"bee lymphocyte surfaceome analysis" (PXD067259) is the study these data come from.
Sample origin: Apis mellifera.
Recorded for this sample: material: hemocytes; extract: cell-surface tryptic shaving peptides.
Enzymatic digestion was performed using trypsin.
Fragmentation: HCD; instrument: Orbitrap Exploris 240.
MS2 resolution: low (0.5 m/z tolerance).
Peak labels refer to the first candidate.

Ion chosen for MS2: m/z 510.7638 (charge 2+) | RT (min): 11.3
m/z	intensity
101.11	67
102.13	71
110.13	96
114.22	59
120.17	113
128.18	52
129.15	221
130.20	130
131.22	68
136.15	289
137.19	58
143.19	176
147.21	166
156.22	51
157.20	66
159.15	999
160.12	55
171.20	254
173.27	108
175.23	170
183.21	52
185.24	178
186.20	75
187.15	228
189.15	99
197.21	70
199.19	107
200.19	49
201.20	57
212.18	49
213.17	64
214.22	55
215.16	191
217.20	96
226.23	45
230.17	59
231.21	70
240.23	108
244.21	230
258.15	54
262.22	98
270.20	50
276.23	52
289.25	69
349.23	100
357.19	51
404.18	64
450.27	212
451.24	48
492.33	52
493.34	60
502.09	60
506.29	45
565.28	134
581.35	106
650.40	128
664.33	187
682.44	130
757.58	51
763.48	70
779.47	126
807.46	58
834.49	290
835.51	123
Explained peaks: 129.15 [y1-H2O], 147.21 [y1], 159.15 [a2], 187.15 [b2], 226.23 [b3-H2O], 244.21 [b3], 262.22 [y2], 349.23 [y3], 357.19 [b4], 450.27 [y4], 451.24 [y4 isotope], 565.28 [y5], 664.33 [y6], 834.49 [y8], 835.51 [y8 isotope]
Best match: SVGIVDTSDK 0.99
Elemental formula: C42H73N11O18
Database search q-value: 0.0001
Protein match: Large ribosomal subunit protein eL28 (552774, A0A7M7ILV3)
Observed mass: 1019.513 Da
Residues the ladder does not order: S1-V2